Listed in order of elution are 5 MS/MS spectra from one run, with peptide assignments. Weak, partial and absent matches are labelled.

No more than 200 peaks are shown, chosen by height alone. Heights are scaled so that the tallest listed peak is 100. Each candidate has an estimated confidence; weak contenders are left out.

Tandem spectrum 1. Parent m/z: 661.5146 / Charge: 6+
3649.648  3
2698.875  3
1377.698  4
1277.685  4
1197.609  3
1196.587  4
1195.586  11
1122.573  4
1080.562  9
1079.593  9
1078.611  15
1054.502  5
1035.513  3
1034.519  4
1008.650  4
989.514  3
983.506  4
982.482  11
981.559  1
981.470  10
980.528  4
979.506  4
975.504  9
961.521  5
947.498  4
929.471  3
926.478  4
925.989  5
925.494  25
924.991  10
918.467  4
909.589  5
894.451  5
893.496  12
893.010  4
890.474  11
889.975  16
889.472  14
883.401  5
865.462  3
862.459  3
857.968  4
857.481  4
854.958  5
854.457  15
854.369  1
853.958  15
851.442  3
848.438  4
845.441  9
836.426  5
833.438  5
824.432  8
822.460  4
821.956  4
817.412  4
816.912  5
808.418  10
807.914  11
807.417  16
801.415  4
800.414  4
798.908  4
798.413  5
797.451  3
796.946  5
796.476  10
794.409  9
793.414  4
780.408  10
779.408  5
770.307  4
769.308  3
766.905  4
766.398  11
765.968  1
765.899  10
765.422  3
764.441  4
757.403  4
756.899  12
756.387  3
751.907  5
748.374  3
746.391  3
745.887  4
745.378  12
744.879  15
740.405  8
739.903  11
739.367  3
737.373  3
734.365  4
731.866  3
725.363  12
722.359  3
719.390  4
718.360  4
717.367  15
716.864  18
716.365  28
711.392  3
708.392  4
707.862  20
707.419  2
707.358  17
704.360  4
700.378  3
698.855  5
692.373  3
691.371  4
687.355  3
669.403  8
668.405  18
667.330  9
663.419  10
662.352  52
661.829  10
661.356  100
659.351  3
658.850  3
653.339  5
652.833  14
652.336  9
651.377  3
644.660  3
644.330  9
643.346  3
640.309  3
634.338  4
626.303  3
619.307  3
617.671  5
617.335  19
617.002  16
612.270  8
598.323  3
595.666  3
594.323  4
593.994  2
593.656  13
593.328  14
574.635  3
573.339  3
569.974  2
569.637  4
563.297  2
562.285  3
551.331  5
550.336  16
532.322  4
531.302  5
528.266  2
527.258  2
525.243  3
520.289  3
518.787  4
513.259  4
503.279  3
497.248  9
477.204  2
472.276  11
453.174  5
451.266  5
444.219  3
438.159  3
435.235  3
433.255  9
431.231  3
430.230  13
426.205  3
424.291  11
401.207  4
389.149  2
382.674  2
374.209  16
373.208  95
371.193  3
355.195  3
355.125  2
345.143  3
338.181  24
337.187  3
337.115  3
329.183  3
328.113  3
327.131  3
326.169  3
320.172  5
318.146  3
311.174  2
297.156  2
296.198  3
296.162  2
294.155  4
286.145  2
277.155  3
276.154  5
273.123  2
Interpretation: no peptide assigned

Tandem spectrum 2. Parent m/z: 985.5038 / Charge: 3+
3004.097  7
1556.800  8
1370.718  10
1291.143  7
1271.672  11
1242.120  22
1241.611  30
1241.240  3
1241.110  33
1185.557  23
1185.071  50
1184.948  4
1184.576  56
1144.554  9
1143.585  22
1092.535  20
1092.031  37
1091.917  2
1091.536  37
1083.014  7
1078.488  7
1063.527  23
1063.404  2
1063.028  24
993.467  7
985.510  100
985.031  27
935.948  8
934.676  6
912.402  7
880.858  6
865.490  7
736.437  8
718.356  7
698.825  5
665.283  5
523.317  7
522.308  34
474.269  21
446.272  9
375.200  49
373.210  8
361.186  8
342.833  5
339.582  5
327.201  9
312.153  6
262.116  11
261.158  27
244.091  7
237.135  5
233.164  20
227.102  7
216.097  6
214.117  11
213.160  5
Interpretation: IFNVIGEPVDE[Carbamidomethyl]QGEVKYDETLPIHR (possible) or IFNVIGEPVDEQGE[Carbamidomethyl]VKYDETLPIHR (unlikely) or IFNVIGEPVD[Carbamidomethyl]EQGEVKYDETLPIHR (unlikely)
Too few site-determining ions to place the modification firmly.
Labelled peaks (first sequence): 1184.58 y20(2+), 1185.07 y20(2+) iso1, 375.20 b3, 1091.54 y18(2+), 1092.03 y18(2+) iso1, 522.31 y4, 1241.11 y21(2+), 1241.61 y21(2+) iso1, 261.16 b2, 1143.59 y9, 1242.12 y21(2+) iso2, 474.27 b4, 233.16 a2, 1092.54 y18(2+) iso2, 1271.67 y10, 262.12 internal FN, 214.12 internal NV, 1370.72 y11, 446.27 a4, 327.20 internal NVI, 736.44 y6, 1556.80 y13, 361.19 internal FNV, 935.95 y15(2+), 865.49 y7, 1083.01 y18-17(2+), 993.47 y16(2+), 227.10 internal EP, 312.15 internal PVD, 213.16 internal VI

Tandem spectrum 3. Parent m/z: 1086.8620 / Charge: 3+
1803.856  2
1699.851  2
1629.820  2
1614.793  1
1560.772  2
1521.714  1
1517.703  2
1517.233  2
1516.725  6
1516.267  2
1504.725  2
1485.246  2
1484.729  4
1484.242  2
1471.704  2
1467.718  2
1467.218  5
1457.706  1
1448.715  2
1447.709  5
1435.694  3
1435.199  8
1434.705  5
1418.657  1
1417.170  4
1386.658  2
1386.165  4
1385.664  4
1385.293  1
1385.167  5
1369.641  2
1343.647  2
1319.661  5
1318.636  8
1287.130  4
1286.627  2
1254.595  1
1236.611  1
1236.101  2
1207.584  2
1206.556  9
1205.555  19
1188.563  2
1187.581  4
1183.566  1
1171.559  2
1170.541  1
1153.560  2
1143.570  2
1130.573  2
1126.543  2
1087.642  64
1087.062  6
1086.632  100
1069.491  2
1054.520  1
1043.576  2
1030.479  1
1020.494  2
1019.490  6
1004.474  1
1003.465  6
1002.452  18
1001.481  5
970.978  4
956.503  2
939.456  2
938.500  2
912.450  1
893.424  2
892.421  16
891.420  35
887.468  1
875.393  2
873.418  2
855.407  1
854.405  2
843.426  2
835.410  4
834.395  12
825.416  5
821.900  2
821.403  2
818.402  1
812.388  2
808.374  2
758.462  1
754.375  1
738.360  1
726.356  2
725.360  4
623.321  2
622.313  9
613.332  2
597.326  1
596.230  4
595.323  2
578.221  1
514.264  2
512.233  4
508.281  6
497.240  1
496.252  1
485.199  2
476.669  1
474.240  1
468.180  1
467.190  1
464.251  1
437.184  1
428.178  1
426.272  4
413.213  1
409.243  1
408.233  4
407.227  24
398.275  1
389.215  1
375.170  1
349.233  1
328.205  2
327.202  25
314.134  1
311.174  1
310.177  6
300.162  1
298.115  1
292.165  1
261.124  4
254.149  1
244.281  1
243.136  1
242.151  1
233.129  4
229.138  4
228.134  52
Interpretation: VQVVM[Oxidation]NTEGRPLDAD[Carbamidomethyl]IELWQGPDNTPYK (unlikely) or VQVVM[Oxidation]NTEGRPLDADIE[Carbamidomethyl]LWQGPDNTPYK (unlikely) or VQVVM[Oxidation]NTEGRPLD[Carbamidomethyl]ADIELWQGPDNTPYK (unlikely) or VQVVM[Oxidation]NTE[Carbamidomethyl]GRPLDADIELWQGPDNTPYK (unlikely)
Too few site-determining ions to place the modification firmly.
Labelled peaks (first sequence): 228.13 b2, 891.42 y8, 327.20 b3, 407.23 y3, 1205.56 y10, 1002.45 y9-17, 892.42 y8 iso1, 834.40 y7, 1206.56 y10 iso1, 622.31 y5, 1318.64 y11, 1019.49 y9, 508.28 y4, 310.18 y2, 1447.71 y12, 1001.48 y9-18, 1385.17 y24-64(2+), 233.13 internal PY-28, 261.12 internal PY, 408.23 y3 iso1, 426.27 b4, 1417.17 y24(2+), 1385.66 y24-64(2+) iso1, 1386.17 y24-64(2+) iso2, 970.98 b17(2+), 1287.13 y22(2+) iso1, 229.14 b2 iso1, 328.21 b3 iso1, 623.32 y5 iso1, 1386.66 y24-64(2+) iso3, 873.42 y8-18, 893.42 y8 iso2, 1236.10 y21(2+), 1286.63 y22(2+), 1560.77 y13, 1171.56 y20(2+), 1343.65 y23(2+), 1803.86 y15, 1448.72 y12 iso1, 1020.49 y9 iso1, 1130.57 b10, 1457.71 y25-18(2+), 243.14 internal IE, 398.28 a4, 1236.61 y21(2+) iso1, 409.24 b4-17, 292.17 y2-18, 474.24 internal QVVM[Oxidation], 428.18 internal PDNT

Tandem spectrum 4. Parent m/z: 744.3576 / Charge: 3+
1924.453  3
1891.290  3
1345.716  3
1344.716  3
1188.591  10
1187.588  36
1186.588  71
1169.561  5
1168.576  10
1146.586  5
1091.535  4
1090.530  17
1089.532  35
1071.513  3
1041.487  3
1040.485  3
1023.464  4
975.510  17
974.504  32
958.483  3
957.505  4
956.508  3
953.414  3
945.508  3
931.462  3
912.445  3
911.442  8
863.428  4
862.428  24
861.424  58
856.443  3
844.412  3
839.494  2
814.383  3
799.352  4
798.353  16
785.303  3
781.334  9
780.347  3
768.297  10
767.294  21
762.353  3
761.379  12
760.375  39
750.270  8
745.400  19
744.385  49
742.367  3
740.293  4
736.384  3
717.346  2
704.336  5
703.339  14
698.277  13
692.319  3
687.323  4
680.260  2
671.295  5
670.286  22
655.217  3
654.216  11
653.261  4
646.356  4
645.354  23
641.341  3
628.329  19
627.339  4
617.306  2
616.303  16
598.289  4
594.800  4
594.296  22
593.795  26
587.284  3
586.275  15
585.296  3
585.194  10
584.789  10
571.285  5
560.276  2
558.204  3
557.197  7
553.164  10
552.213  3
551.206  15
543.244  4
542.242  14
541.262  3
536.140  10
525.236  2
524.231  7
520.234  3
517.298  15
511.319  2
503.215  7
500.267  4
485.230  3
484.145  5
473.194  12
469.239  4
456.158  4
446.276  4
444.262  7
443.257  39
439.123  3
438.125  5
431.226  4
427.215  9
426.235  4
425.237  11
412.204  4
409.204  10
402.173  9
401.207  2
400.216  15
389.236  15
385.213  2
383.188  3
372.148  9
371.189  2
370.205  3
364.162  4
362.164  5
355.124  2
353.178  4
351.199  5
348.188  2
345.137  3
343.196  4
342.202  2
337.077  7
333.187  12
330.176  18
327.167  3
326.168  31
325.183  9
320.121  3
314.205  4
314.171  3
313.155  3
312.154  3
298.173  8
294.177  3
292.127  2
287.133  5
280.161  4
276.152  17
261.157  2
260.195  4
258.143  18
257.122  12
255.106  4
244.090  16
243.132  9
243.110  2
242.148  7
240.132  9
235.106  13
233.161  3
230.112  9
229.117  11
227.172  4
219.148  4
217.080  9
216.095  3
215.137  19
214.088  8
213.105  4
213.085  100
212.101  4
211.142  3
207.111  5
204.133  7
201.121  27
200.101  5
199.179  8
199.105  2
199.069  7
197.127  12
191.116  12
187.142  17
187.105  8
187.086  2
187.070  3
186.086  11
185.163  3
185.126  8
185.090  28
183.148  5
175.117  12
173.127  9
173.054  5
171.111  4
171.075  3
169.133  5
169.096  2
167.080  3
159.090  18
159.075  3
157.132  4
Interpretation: LTQGC[Trioxidation]FSFLPDLTDQQIEK (probable)
Chemical formula: C97H151N23O35S | Monoisotopic mass: 2230.0464 Da | Share of listed intensity explained: 62% | Cleavages seen: 15 of 18
Labelled peaks: 213.09 internal PD, 1186.59 y10, 861.42 y7, 760.38 y6, 1187.59 y10 iso1, 1089.53 y9, 974.50 y8, 326.17 b3-17, 185.09 internal PD-28, 201.12 internal DL-28, 593.80 y10(2+), 862.43 y7 iso1, 645.35 y5, 594.30 y10(2+) iso1, 767.29 b7-18, 215.14 b2, 628.33 y5-17, 330.18 internal SFL-18, 258.14 y2-18, 975.51 y8 iso1, 1090.53 y9 iso1, 187.14 a2, 276.15 y2, 244.09 internal DQ, 389.24 y3, 551.21 b5, 517.30 y4, 400.22 b4, 542.24 internal PDLTD, 235.11 internal FS, 698.28 b6, 761.38 y6 iso1, 473.19 internal TDQQ, 197.13 b2-18, 257.12 internal QQ, 229.12 internal DL, 186.09 internal QG, 584.79 y10-18(2+), 1168.58 y10-18, 768.30 b7-18 iso1, 1188.59 y10 iso2, 217.08 internal TD, 243.13 internal IE, 325.18 b3-18, 427.22 internal PDLT, 230.11 internal TQ, 372.15 internal DQQ, 214.09 internal PD iso1, 199.07 internal TD-18, 337.08 internal QGC[Trioxidation], 242.15 internal QI, 438.13 internal TQGC[Trioxidation], 183.15 internal LP-28, 1169.56 y10-17, 287.13 internal TQG, 207.11 internal FS-28, 484.15 internal QGC[Trioxidation]F, 343.20 b3, 500.27 y4-17, 212.10 internal TQ-18, 353.18 internal QIE-18, 543.24 internal PDLTD iso1, 863.43 y7 iso2, 646.36 y5 iso1, 594.80 y10(2+) iso2, 1091.54 y9 iso2, 627.34 y5-18, 485.23 internal DQQI, 585.30 y10-18(2+) iso1, 785.30 b7, 216.10 internal DQ-28, 742.37 y6-18, 233.16 internal FL-28, 314.17 y5-18(2+), 370.21 internal QQI, 1071.51 y9-18, 956.51 y8-18, 345.14 internal TDQ, 641.34 y11-18(2+), 211.14 internal LP, 383.19 b4-17, 552.21 b5 iso1, 261.16 internal FL, 680.26 b6-18, 348.19 internal SFL, 371.19 internal QIE

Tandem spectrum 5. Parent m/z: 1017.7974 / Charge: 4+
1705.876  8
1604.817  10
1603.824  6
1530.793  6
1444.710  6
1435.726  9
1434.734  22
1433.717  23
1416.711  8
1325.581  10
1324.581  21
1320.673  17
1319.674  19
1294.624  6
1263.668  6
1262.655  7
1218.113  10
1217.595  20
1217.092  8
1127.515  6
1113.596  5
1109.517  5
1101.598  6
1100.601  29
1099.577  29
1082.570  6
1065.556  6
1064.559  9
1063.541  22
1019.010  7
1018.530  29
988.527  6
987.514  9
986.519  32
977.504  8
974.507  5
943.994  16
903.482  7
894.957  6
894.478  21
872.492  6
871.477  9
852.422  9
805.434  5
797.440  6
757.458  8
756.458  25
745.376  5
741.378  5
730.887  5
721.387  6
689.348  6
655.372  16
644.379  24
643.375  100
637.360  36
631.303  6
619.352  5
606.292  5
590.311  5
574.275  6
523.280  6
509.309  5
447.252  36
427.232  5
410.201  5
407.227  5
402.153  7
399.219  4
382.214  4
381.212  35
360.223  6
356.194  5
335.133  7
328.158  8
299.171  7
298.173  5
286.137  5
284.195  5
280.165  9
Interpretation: [Carbamidomethyl]-EVLKQPQNSPLSVAQQVALIYTGINGYLDDLPVSNVK (unlikely) or E[Carbamidomethyl]VLKQPQNSPLSVAQQVALIYTGINGYLDDLPVSNVK (unlikely)
Too few site-determining ions to place the modification firmly.
Labelled peaks (first sequence): 643.38 y6, 447.25 y4, 637.36 b5-18, 381.21 b3-18, 986.52 y9, 1099.58 y10, 756.46 y7, 644.38 y6 iso1, 1433.72 y13, 1063.54 b9-18, 1319.67 y12, 1320.67 y12 iso1, 943.99 b17-17(2+), 655.37 b5, 1604.82 y15 iso1, 987.51 y9 iso1, 871.48 y8, 280.17 internal SPL-18, 328.16 internal AQQ, 977.50 b8-17, 757.46 y7 iso1, 1416.71 y13-17, 299.17 internal VAQ, 335.13 internal NGY, 1262.66 y11, 360.22 y3, 1263.67 y11 iso1, 1603.82 y15, 1530.79 b14-18, 1082.57 y10-17, 286.14 b2, 509.31 b4-18, 427.23 y8-18(2+), 730.89 b13-17(2+), 284.20 internal VAL, 298.17 internal SPL, 382.21 b3-18 iso1, 399.22 b3

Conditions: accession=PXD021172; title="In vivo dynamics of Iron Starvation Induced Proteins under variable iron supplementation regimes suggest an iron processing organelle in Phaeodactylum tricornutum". In terms of species, the sample is from Phaeodactylum tricornutum. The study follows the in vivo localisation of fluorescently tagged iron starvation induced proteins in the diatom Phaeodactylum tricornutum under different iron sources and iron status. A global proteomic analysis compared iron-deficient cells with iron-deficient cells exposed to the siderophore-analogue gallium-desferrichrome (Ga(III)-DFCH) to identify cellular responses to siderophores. Sample details: material: cells. Protease used: trypsin. Measurements were performed with Q Exactive Plus as the instrument.